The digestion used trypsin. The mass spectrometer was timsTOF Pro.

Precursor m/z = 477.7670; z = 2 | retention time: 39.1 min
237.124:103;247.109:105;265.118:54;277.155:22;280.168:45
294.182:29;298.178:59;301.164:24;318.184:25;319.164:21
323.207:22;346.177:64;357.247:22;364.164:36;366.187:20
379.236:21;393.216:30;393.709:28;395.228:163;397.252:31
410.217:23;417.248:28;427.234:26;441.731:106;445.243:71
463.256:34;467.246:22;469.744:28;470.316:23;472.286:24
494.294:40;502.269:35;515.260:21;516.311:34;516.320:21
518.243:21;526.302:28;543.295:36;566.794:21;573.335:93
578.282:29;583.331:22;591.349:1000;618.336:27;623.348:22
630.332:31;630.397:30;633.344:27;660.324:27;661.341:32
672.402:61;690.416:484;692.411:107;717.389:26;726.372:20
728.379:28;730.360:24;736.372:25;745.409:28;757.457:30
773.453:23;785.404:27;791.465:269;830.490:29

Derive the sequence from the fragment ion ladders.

At charge 2+, a precursor m/z of 477.7670 gives a neutral mass of 953.519 Da.

Stepping through the y ions from the C-terminus, beginning from water plus a proton (19.018):
y2 294.182: +275.164 = a gap, perhaps F + K
y3 395.228: +101.046 = T
y4 494.294: +99.066 = V
y5 591.349: +97.055 = P
y6 690.416: +99.067 = V
y7 791.465: +101.049 = T
Delta (MH+ - last y): 163.06 = Y

Together the steps give YTVPVT{275.164}, with each open stretch written as its mass.

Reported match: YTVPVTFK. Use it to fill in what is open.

275.164 Da is FK, whose residues add up to 275.163.
The whole peptide comes to 953.522 Da, against 953.519 measured.

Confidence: almost certain
Matched peaks: a2 at 237.124; b2-H2O at 247.109; b2 at 265.118; y2-NH3 at 277.155; y2 at 294.182; b3-H2O at 346.177; y3 at 395.228; int. PVTF at 445.243; y4 at 494.294; y5-H2O at 573.335; y5 at 591.349; y6-H2O at 672.402; y6 at 690.416; y7-H2O at 773.453; y7 at 791.465